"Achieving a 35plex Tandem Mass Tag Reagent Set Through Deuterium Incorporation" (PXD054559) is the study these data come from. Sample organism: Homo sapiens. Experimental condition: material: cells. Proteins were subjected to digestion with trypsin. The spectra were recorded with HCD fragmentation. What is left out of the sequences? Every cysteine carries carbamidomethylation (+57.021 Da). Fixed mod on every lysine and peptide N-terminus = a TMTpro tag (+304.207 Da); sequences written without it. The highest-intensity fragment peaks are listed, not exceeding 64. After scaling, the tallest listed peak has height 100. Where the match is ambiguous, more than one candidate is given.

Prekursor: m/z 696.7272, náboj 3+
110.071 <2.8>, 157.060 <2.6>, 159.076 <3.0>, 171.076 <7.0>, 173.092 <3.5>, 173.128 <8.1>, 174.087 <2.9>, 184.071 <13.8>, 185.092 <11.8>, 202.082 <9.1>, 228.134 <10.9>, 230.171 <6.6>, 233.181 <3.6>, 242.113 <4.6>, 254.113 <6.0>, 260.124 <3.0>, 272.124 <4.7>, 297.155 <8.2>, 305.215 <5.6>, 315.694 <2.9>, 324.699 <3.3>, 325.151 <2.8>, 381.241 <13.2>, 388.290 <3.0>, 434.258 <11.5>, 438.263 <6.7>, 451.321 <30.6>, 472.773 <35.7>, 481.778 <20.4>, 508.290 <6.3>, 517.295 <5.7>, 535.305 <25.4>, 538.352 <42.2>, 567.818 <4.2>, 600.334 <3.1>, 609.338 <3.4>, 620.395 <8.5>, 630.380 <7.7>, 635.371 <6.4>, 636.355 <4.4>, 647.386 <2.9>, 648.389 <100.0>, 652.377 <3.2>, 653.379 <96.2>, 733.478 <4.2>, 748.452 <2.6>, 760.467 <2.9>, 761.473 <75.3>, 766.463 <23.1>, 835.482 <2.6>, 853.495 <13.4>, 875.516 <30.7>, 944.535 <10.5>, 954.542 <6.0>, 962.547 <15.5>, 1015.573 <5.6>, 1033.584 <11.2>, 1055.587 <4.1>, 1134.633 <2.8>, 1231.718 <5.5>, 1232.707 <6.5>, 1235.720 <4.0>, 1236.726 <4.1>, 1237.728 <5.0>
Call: ETLLNSATTSLN[+0.9840]SK
Probability: 0.99
Modified residues: deamidation on N12 | Share of listed intensity explained: 75% | Bonds covered: 13 of 13 | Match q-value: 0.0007 | Taxon: Homo sapiens | Stretches of unproven order: none
Peak identities: y1 (451.321), y2 (538.352), y3 (653.379), y4 (766.463), y5 (853.495), y6 (954.542), y7 (1055.587), b1 (434.258), b2 (535.305), b3 (648.389), b4 (761.473), b5 (875.516), b6 (962.547), b7 (1033.584), b8 (1134.633), y3-H2O (635.371), y3-NH3 (636.355), y4-H2O (748.452), y5-H2O (835.482), b2-H2O (517.295), b3-H2O (630.380), b6-H2O (944.535), b7-H2O (1015.573), a3 (620.395), a4 (733.478), internal SA (159.076), internal AT (173.092), internal NS-CO (174.087), internal NS-H2O (184.071), internal NS (202.082), internal LN (228.134), internal SAT-H2O (242.113), internal SAT (260.124), intact tag (305.215)